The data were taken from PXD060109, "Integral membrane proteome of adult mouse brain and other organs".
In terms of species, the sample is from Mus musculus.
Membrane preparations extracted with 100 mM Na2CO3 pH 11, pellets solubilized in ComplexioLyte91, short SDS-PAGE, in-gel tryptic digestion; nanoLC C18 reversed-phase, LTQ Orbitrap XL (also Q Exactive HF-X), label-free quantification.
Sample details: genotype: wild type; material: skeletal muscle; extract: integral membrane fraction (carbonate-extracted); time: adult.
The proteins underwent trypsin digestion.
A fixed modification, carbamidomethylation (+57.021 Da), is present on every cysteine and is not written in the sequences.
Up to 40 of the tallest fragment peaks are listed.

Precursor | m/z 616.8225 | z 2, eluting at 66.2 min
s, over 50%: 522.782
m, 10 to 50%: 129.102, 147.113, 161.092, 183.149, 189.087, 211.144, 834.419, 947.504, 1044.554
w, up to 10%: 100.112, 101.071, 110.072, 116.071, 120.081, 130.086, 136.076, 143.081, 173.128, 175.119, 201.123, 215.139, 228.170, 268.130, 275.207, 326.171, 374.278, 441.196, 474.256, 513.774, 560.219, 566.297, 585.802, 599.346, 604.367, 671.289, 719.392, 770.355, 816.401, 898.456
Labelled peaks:
mz,ion
147.113,y1 +K
275.207,y2 +K
374.278,y3 +V
604.367,y5 +TE
719.392,y6 +D
834.419,y7 +D
947.504,y8 +L
474.256,y8^2+
1044.554,y9 +P
522.782,y9^2+
566.297,y10^2+ +S
189.087,b2 +TS
129.102,y1-18
130.086,y1-17
816.401,y7-18
513.774,y9-18^2+
268.130,b3-18
161.092,a2
183.149,int(PL-28)
211.144,int(PL)
228.170,int(VK)
326.171,int(PLD)
441.196,int(PLDD)
671.289,int(PLDDTE)
Match: TSPLDDTEVKK (confidence 99%)
Modifications: none
Molecular formula: C52H89N13O21
Monoisotopic mass: 1231.6296 Da
Precursor error: +0.7 ppm
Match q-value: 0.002
Protein match: Vesicle-associated membrane protein-associated protein B (Vapb, Q9QY76)
Protein positions: 158-168
Neutral mass: 1231.630 Da